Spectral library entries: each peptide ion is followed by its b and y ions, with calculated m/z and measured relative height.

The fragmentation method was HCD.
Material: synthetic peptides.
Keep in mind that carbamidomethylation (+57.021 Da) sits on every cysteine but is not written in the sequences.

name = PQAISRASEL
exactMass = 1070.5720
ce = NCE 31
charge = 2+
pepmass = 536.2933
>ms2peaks
132.102=40 "y1"
226.119=370 "b2"
297.156=160 "b3"
406.225=30 "b8 2+"
470.746=50 "b9 2+"
575.315=40 "y5"
662.347=200 "y6"
775.431=210 "y7"
811.442=40 "b8"
846.468=1000 "y8"
940.485=60 "b9"
974.527=370 "y9"
//

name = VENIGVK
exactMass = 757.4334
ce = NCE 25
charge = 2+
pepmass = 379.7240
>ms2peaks
147.113=130 "y1"
229.118=440 "b2"
246.181=60 "y2"
303.203=300 "y3"
343.161=80 "b3"
416.287=140 "y4"
513.267=40 "b5"
530.330=1000 "y5"
659.372=820 "y6"
//

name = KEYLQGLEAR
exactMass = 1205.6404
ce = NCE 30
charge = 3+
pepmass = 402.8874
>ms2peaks
175.119=210 "y1"
244.645=30 "y4 2+"
246.156=520 "y2"
258.145=150 "b2"
331.679=30 "b5 2+"
360.190=20 "b6 2+"
375.199=780 "y3"
421.208=440 "b3"
488.283=180 "y4"
534.292=340 "b4"
545.304=1000 "y5"
662.351=10 "b5"
673.363=60 "y6"
719.372=100 "b6"
//

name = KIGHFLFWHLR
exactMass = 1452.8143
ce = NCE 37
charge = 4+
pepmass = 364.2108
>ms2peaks
175.119=1000 "y1"
213.135=190 "y3 2+"
288.203=790 "y2"
379.708=70 "y5 2+"
425.262=950 "y3"
427.241=70 "b10 3+"
436.267=130 "b4"
611.341=710 "y4"
758.410=540 "y5"
871.494=220 "y6"
1018.562=160 "y7"
//